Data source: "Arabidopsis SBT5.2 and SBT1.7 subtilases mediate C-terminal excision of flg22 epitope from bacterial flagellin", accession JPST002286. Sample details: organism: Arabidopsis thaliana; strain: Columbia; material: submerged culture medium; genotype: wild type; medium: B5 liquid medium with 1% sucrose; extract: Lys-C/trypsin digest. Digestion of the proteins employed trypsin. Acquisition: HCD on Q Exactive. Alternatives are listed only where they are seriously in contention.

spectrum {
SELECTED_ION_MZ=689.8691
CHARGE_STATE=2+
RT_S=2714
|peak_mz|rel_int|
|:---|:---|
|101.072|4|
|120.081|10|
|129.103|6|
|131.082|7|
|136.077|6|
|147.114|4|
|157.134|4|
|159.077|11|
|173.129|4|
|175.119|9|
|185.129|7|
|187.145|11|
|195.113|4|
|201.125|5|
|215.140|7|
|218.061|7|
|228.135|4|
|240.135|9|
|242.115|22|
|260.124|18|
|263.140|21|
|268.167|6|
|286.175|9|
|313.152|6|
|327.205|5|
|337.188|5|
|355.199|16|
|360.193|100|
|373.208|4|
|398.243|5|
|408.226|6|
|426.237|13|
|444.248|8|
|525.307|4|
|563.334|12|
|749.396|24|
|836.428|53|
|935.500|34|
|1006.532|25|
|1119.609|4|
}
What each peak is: [(120.081, "imm. F"), (131.082, "a2"), (157.134, "int LA-CO"), (159.077, "b2"), (175.119, "y1"), (185.129, "int LA"), (187.145, "int TL-CO"), (215.140, "int TL"), (242.115, "b3-H2O"), (260.124, "b3"), (268.167, "int ATL-H2O"), (286.175, "int ATL"), (355.199, "b4-H2O"), (373.208, "b4"), (426.237, "b5-H2O"), (444.248, "b5"), (525.307, "b6-H2O"), (563.334, "y5"), (749.396, "y7"), (836.428, "y8"), (935.500, "y9"), (1006.532, "y10"), (1119.609, "y11")]
Candidates: {"SATLAVSGEGFLAR": "almost certain, 99%"}
Modifications: none
Calculated monoisotopic mass: 1377.7252 Da
Matched intensity: 61%
Bond coverage: 8 of 13
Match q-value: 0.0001
Order not fixed by the main ion series: S1-A2, G8-E9, G10-A13